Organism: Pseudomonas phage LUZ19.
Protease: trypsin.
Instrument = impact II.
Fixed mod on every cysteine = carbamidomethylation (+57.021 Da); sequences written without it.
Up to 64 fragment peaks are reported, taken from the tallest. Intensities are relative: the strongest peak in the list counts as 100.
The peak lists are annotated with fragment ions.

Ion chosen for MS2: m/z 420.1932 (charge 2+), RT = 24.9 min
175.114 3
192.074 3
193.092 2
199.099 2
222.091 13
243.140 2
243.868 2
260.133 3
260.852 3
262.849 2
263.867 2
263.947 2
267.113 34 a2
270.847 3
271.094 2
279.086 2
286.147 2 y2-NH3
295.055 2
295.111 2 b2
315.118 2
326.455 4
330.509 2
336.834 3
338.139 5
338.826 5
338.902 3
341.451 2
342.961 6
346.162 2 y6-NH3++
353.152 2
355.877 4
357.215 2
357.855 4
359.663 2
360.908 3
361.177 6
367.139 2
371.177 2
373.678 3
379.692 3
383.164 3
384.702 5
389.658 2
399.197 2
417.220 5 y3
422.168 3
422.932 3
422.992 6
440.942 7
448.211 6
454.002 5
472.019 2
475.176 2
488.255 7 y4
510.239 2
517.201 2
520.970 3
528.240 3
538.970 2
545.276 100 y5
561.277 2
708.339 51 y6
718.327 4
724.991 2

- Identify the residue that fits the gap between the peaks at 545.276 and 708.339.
  Measured gap 163.063 versus residue mass 163.063: a match to tyrosine (Y).

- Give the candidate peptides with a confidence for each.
  MYGANQR, 95%

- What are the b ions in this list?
  b2.

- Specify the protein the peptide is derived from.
  Head-tail connector protein (gp30, A9J7B4), residues 345 to 351.

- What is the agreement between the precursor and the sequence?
  The expected m/z is 420.1951, making the error -4.4 ppm.